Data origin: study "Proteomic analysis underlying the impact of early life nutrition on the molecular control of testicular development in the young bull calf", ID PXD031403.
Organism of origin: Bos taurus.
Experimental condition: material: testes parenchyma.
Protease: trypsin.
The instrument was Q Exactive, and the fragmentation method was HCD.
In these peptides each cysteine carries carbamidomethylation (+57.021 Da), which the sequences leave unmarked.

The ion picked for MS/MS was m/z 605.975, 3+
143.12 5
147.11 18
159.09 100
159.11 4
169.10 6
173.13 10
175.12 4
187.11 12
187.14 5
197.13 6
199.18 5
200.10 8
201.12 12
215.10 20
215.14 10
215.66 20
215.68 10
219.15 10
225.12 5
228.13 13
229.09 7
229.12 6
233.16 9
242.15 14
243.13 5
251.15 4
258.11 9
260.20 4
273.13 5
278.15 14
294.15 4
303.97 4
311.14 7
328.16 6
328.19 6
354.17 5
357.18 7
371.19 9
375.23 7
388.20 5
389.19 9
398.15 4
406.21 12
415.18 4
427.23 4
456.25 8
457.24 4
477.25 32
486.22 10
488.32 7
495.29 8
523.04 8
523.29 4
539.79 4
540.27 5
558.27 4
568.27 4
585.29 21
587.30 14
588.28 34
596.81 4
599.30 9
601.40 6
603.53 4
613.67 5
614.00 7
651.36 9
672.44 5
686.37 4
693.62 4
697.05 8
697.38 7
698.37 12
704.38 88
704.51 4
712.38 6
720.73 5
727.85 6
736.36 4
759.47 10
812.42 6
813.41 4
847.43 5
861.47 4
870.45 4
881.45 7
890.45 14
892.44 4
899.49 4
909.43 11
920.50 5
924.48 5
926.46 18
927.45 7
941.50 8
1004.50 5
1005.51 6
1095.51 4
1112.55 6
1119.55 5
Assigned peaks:
147.11: y1 +K
278.15: y2 +M
406.21: y3 +Q
477.25: y4 +A
704.38: y6 +VQ
890.45: y7 +W
1004.50: y8 +N
215.10: b2 +VD
456.25: b4 +LQ
585.29: b5 +E
698.37: b6 +I
812.42: b7 +N
926.46: b8 +N
388.20: y3-H2O
389.19: y3-NH3
588.28: y5-NH3
909.43: b8-NH3
1095.51: b9-NH3
187.11: a2
200.10: internal QA
201.12: internal DL-CO
215.14: internal EI-CO
225.12: internal EI-H2O
228.13: internal IN
229.09: internal NN
229.12: internal DL
242.15: internal LQ
243.13: internal EI
258.11: internal QE
357.18: internal DLQ
371.19: internal LQE
427.23: internal VQAQ
486.22: internal DLQE
159.09: Imm-W
Suggested sequence: VDLQEINNWVQAQMK (secure, 99%)
Elemental formula: C79H126N22O25S; Calculated mass: 1814.8985 Da; Share of listed intensity explained: 59%; Species: Bos taurus; Measured neutral mass: 1814.903 Da; Stretches of unproven order: V1-D2, L3-Q4, V10-Q11